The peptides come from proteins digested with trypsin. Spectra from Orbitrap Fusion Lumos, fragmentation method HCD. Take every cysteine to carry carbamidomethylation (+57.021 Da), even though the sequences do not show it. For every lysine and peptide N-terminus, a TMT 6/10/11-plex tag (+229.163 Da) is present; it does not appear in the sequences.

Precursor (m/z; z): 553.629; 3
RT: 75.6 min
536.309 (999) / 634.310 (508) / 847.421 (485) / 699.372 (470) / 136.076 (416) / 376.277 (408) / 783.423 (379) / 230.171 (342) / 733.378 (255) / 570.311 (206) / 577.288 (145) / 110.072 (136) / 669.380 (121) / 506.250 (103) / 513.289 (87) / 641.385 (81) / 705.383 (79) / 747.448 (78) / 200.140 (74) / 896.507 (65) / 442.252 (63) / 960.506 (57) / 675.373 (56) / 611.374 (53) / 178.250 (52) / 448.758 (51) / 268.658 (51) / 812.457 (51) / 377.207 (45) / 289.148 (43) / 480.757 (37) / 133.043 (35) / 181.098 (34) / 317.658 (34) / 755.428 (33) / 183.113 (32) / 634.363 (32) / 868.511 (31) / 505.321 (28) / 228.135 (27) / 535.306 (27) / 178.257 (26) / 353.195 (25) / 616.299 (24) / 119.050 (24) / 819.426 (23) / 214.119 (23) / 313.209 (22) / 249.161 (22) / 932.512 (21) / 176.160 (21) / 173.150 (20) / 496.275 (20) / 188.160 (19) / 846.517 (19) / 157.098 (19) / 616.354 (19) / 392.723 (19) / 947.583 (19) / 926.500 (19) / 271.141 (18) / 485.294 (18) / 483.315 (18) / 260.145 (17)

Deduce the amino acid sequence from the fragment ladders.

Given a precursor m/z of 553.629 and a charge of 3+, the neutral mass equals 1657.865 Da.

The y series is read from the C-terminus and starts from water plus a proton (19.018):
y1 376.277: +357.259 = K(+229.16)
y2 536.309: +160.032 = C(+57.02)
y3 699.372: +163.063 = Y
y4 812.457: +113.085 = L/I
y5 926.500: +114.043 = N
MH+ minus the last y ion: 732.37 = an unassigned stretch

b series, reading in from the N-terminus, initial value a proton (1.007):
b1 377.207: +376.200 = M(+15.99) with the terminal +229.16
b2 506.250: +129.043 = E
b3 577.288: +71.038 = A
b4 634.310: +57.022 = G
b5 733.378: +99.068 = V
b6 847.421: +114.043 = N
b7 960.506: +113.085 = L/I
From the final b ion to the full peptide (MH+, water subtracted): 680.36 = an unassigned stretch

Matched peptide: M[+15.9949]EAGVNLYCK. Calculated mass: 1657.857 Da. These steps cannot tell L from I.

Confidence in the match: almost certain
Peaks accounted for:
y2+ 536.31
b4+ 634.31
b6+ 847.42
y3+ 699.37
imm Y 136.08
y1+ 376.28
b6-CH4SO+ 783.42
whole tag 230.17
b5+ 733.38
b4-CH4SO+ 570.31
b3+ 577.29
b5-CH4SO+ 669.38
b2+ 506.25
y6++ 513.29
a5+ 705.38
int. NL-CO 200.14
b7-CH4SO+ 896.51
b2-CH4SO+ 442.25
b7+ 960.51
y2++ 268.66
y4+ 812.46
b1+ 377.21
imm C(cam) 133.04
int. NL 228.14
b4-H2O+ 616.30
a6+ 819.43
int. VN 214.12
a7+ 932.51
int. GV 157.10
y5+ 926.50
int. GVN 271.14
y2-NH3++ 260.15